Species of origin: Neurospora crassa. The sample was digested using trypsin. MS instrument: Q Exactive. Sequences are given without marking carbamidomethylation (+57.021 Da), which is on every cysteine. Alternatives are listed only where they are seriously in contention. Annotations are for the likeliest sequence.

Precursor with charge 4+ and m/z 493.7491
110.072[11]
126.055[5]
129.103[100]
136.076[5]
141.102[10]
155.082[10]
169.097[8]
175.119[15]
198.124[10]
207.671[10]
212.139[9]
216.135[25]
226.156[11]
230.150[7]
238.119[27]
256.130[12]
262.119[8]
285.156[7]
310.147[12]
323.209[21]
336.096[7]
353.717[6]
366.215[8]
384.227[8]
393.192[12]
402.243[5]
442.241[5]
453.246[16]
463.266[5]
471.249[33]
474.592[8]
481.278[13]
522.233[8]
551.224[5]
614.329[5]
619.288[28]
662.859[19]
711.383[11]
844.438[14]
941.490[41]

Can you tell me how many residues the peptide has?
It has 18 residues.

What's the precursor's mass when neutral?
1970.967 Da, where the mass equals 4 times (m/z − 1.00728).

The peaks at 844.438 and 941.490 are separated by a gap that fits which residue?
The difference is 97.052, which corresponds to proline (P), residue mass 97.053.

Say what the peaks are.
y1 +R 175.119
y3 +SM 393.192
y4 +E 522.233
y5 +P 619.288
y5^2 310.147
y7 +PK 844.438
y8 +P 941.490
y8^2 471.249
y11^2 +GTK 614.329
y12^2 +P 662.859
y12^3 442.241
y13^2 +P 711.383
y13^3 474.592
b2 +SK 216.135
b5 +S[Phospho]PA 551.224
b2-H2O 198.124
b3-H3PO4 285.156
b5-H3PO4 453.246
PA-CO internal 141.102
PG internal 155.082
PA internal 169.097
TK-H2O internal 212.139
KP internal 226.156
TK internal 230.150
PGT-H2O internal 238.119
PGT internal 256.130
KPP internal 323.209
S[Phospho]PA internal 336.096
PGTK internal 384.227
PPGTK internal 481.278

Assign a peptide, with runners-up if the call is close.
  SKS[Phospho]PAPPGTKPPKPESMR: strong
  S[Phospho]KSPAPPGTKPPKPESMR: very weak
The doubt is over which residue is modified.

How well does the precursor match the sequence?
Calculated m/z: 493.7485; error: +1.2 ppm.

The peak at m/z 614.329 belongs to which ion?
Ion: y11^2. m/z: 614.329. Corresponds to the last 11 residues (GTKPPKPESMR), charge 2+.

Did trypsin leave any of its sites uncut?
Yes, 1: after K2.

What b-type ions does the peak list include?
b2 and b5.